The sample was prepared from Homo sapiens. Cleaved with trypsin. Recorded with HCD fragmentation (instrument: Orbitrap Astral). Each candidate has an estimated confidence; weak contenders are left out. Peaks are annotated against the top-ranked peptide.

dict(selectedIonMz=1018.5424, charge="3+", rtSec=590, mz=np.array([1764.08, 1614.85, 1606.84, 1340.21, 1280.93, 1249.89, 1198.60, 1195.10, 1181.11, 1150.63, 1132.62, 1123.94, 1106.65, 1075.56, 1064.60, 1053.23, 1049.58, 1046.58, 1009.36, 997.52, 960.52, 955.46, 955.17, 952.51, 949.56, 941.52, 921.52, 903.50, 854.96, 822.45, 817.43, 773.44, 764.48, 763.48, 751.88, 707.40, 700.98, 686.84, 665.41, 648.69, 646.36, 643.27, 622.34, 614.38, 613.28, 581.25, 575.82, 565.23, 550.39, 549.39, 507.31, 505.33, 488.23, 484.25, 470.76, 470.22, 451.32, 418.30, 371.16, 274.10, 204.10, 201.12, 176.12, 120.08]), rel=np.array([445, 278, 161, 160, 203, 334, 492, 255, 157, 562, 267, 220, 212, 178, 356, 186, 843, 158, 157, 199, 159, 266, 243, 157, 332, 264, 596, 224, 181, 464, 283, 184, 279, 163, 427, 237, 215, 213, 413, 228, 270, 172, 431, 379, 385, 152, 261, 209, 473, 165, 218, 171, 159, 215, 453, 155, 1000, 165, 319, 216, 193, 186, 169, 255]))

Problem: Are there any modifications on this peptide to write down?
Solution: Yes, modified as follows: a TMTpro tag on the N-terminus and a TMTpro tag on K23.

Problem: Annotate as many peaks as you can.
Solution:
274.10	internal-SAD
371.16	internal-PSAD
451.32	y1
507.31	b2
550.39	y2
622.34	b3
646.36	y9^2
665.41	y3
764.48	y4
822.45	b5
903.50	b6-H2O
921.52	b6
949.56	y6
952.51	y15^2
1046.58	y7-H2O
1049.58	b7
1064.60	y7
1132.62	b8-H2O
1150.63	b8

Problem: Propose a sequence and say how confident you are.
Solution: (tmtpro)-TTDLSVQTPSADLEVQDGQVDVK(tmtpro), confident

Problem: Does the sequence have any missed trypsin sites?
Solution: No site was missed.